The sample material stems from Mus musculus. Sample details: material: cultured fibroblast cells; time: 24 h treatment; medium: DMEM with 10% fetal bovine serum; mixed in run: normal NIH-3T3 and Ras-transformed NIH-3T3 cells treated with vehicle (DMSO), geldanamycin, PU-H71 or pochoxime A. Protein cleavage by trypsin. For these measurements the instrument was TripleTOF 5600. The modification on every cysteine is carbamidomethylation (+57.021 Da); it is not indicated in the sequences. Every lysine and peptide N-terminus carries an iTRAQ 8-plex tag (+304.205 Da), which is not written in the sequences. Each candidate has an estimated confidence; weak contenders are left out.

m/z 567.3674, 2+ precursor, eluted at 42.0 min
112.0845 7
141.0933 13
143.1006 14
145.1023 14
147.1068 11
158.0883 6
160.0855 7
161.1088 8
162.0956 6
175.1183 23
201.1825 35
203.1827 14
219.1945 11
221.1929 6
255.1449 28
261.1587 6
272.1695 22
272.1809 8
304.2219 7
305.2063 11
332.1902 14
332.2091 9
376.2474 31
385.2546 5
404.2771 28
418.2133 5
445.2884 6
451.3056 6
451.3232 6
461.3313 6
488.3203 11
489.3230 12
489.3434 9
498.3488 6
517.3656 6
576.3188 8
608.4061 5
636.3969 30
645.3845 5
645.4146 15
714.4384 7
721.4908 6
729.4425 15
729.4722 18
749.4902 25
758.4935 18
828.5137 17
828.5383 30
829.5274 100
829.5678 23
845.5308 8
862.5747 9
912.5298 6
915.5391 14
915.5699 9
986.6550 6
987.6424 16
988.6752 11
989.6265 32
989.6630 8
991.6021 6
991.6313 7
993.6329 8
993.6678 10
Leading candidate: ALFLIPR - 75%; or ALLFIPR - 25%
Peak assignments, assuming the first: 175.1183 = y1 | 272.1695 = y2 | 385.2546 = y3 | 498.3488 = y4 | 645.4146 = y5 | 758.4935 = y6 | 376.2474 = b1 | 489.3434 = b2 | 636.3969 = b3 | 749.4902 = b4 | 862.5747 = b5 | 255.1449 = y2-NH3 | 461.3313 = a2 | 608.4061 = a3 | 721.4908 = a4